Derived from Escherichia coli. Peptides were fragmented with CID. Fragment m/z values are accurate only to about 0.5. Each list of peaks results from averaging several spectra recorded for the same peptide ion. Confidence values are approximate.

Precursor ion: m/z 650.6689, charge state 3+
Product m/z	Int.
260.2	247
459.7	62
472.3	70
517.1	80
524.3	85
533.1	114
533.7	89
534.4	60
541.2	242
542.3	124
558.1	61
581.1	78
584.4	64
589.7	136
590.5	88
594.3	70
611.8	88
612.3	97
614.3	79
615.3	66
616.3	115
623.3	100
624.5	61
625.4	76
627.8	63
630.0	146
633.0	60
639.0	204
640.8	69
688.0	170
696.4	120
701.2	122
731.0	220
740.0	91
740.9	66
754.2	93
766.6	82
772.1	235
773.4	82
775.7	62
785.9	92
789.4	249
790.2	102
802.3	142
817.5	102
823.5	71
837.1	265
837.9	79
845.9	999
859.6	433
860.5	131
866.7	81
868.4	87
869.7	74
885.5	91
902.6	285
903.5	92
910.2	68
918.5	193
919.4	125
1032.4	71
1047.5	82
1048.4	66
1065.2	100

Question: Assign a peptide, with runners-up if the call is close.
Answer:
1. ITDAASAAALM[Oxidation]TEM[Oxidation]PAIIK, 99%

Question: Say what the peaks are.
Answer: 260.2 (y2), 541.2 (y5), 817.5 (y7), 918.5 (y8), 459.7 (y8^2), 1065.2 (y9), 533.1 (y9^2), 589.7 (y10^2), 625.4 (y11^2), 740.0 (y14^2), 868.4 (y17^2), 630.0 (b7), 701.2 (b8), 772.1 (b9), 885.5 (b10), 1032.4 (b11), 789.4 (b16^2), 845.9 (b17^2), 902.6 (b18^2), 859.6 (y17-H2O^2), 558.1 (b12-H2O^2), 524.3 (y9-H2O^2 or y5-NH3), 696.4 (y13^2 or b14-H2O^2), 754.2 (b9-H2O or b15^2), 919.4 (y8 iso1)